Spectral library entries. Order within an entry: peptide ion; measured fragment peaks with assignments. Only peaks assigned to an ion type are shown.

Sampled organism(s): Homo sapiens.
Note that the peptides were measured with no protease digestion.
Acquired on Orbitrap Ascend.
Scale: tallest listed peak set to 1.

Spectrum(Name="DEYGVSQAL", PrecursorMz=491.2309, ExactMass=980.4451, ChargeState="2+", mz=np.array([132.102,465.162,217.082,245.077,564.230,136.076,203.139,536.237,408.140,651.264,633.252,779.319,418.230,401.202]), intensity=np.array([1.000,0.869,0.852,0.843,0.532,0.521,0.419,0.264,0.261,0.137,0.130,0.126,0.116,0.107]), ion=["y1+","b4+","a2+","b2+","b5+","imm. Y","y2+","a5+","b3+","b6+","b6-H2O+","b7+","y4+","y4-NH3+"])
Assignment confidence: very high

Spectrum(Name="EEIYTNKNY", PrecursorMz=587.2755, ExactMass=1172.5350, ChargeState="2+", mz=np.array([136.076,802.374,259.093,639.309,975.445,231.098,915.457,241.082,182.081,622.285,247.108,785.353,243.146,354.165,538.262,424.220,621.297,344.193,372.177,458.236,974.458,507.256,521.236,992.468,784.363,296.124,265.119,407.193]), intensity=np.array([1.000,0.662,0.564,0.475,0.449,0.408,0.341,0.331,0.297,0.248,0.209,0.208,0.130,0.129,0.129,0.113,0.111,0.088,0.085,0.084,0.075,0.065,0.058,0.058,0.050,0.049,0.045,0.041]), ion=["imm. Y","y6+","b2+","y5+","b8-NH3+","a2+","y7+","b2-H2O+","y1+","y5-NH3+","int YT-H2O","y6-NH3+","int NK","b3-H2O+","y4+","y3+","y5-H2O+","int TNK","b3+","y7++","b8-H2O+","int YTNK","y4-NH3+","b8+","y6-H2O+","y2+","int YT","y3-NH3+"])
Assignment confidence: very high

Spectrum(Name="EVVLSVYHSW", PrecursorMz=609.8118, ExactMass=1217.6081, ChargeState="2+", mz=np.array([201.124,292.129,205.097,778.353,159.092,891.438,990.499,229.118,429.186,592.253,211.108,691.321,310.176,110.071]), intensity=np.array([1.000,0.854,0.763,0.695,0.444,0.431,0.390,0.322,0.245,0.192,0.162,0.114,0.102,0.097]), ion=["a2+","y2+","y1+","y6+","imm. W","y7+","y8+","b2+","y3+","y4+","b2-H2O+","y5+","b3-H2O+","imm. H"])
Assignment confidence: very high

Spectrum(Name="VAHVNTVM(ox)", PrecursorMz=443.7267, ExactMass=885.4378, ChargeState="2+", mz=np.array([166.053,604.319,622.332,308.172,703.390,721.400,110.071,521.286,407.240,422.214,594.335,693.405,411.728,265.122,237.135,209.104,379.246,209.140]), intensity=np.array([1.000,0.594,0.572,0.399,0.255,0.162,0.154,0.143,0.140,0.122,0.102,0.083,0.080,0.071,0.067,0.055,0.055,0.053]), ion=["y1+","b6-H2O+","b6+","b3+","b7-H2O+","b7+","imm. H","b5+","b4+","int AHVN","a6+","a7+","parent-CH4SO++","y2+","int HV","int AH","a4+","int HV-CO"])
Assignment confidence: very high

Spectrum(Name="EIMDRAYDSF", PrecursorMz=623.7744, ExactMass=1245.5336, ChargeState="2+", mz=np.array([1004.416,976.421,215.139,1063.454,994.431,120.081,166.086,253.119,861.395,1081.464,873.372,698.329,136.076,879.407,986.407,627.291,243.134,758.347,350.135,203.067,235.107,716.342,851.411,225.123,855.365,175.072,645.304,506.240,740.338,356.164]), intensity=np.array([1.000,0.701,0.527,0.423,0.402,0.398,0.362,0.253,0.248,0.210,0.207,0.180,0.143,0.113,0.085,0.082,0.065,0.064,0.063,0.058,0.057,0.055,0.055,0.052,0.048,0.041,0.037,0.036,0.033,0.029]), ion=["y8+","b8-H2O+","a2+","b9-H2O+","b8+","imm. F","y1+","y2+","b7-H2O+","b9+","y7+","b6-H2O+","imm. Y","b7+","y8-H2O+","b5-H2O+","b2+","y6+","y3-H2O+","int DS","y2-H2O+","b6+","a7+","b2-H2O+","y7-H2O+","int DS-CO","b5+","int DRAY","y6-H2O+","b3-H2O+"])
Assignment confidence: very high